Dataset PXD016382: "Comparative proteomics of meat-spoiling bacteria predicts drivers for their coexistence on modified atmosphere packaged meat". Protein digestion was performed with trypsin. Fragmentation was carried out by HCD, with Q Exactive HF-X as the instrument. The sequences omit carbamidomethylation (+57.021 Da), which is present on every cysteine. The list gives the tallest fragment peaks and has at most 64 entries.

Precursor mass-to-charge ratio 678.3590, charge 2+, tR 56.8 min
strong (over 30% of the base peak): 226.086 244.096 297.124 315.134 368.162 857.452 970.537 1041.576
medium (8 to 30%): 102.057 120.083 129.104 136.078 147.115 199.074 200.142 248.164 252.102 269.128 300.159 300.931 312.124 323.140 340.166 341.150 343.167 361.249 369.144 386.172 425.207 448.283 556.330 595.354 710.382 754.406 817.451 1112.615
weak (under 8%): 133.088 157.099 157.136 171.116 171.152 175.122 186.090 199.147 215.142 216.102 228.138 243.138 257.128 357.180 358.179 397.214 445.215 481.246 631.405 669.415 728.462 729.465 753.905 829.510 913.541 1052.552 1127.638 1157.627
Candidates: {"ENAAIFDFSLTK": "firm, 99%"}
Mods: none
Molecular formula: C62H94N14O20
Monoisotopic mass: 1354.6769 Da
Precursor mass error: +19.6 ppm
Share of listed intensity explained: 67%
Bond coverage: 10 of 11
Measured neutral mass: 1354.703 Da
Residues whose order the peaks leave open: E1-N2
Ions assigned: [(102.057, "a1"), (120.083, "immonium F"), (129.104, "y1-H2O"), (147.115, "y1"), (186.090, "int. NA"), (215.142, "int. LT"), (216.102, "a2"), (226.086, "b2-H2O"), (244.096, "b2"), (248.164, "y2"), (257.128, "int. NAA"), (297.124, "b3-H2O"), (315.134, "b3"), (358.179, "a4"), (361.249, "y3"), (368.162, "b4-H2O"), (369.144, "b4-NH3"), (386.172, "b4"), (448.283, "y4"), (481.246, "b5-H2O"), (595.354, "y5"), (710.382, "y6"), (857.452, "y7"), (970.537, "y8"), (1041.576, "y9"), (1112.615, "y10")]